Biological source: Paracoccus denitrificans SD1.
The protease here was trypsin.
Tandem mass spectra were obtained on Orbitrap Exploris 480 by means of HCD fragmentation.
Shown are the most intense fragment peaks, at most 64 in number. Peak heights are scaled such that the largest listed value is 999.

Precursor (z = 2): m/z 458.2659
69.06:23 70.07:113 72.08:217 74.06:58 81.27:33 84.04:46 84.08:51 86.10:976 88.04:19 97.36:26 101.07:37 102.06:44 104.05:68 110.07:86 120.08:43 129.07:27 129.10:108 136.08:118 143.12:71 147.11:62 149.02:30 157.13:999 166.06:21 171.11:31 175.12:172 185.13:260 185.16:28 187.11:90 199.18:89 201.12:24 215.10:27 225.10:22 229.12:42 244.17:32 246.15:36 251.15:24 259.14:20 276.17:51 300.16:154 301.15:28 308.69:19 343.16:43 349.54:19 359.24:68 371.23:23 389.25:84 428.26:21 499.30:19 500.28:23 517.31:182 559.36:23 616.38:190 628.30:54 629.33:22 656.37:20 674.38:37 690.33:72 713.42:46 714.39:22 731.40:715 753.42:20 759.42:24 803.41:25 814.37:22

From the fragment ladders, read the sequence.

With a charge of 2+, the precursor at m/z 458.2659 amounts to 914.517 Da as a neutral molecule.

Reading the y ions from the C-terminus, with water plus a proton (19.018) as the start:
y1 175.12: +156.10 = R
y2 276.17: +101.05 = T
y3 389.25: +113.08 = L/I
y4 517.31: +128.06 = Q
y5 616.38: +99.07 = V
y6 731.40: +115.02 = D
Going from the last y ion to the whole peptide (MH+): 184.12 = a gap that fits A + L/I (order open)

The b-ion series, read from the N-terminus, with a start of 1.007 (one proton):
b2 185.13: +184.12 = a gap that fits A + L/I (order open)
b3 300.16: +115.03 = D

Sequence with mass gaps: <gap 184.12>DVQLTR. Read L as L or I.

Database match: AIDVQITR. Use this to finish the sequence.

- AI: calculated 184.121, observed 184.12
Peptide mass: 914.519 Da (calculated).

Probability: 0.99
Peak assignments: 175.12 y1 | 276.17 y2 | 389.25 y3 | 517.31 y4 | 616.38 y5 | 308.69 y5^2 | 731.40 y6 | 185.13 b2 | 300.16 b3 | 259.14 y2-NH3 | 499.30 y4-H2O | 500.28 y4-NH3 | 157.13 a2 | 187.11 internal-DV-CO | 215.10 internal-DV | 343.16 internal-DVQ | 72.08 imm. V | 74.06 imm. T | 84.04 imm. Q-NH3 | 86.10 imm. L/I | 88.04 imm. D | 101.07 imm. Q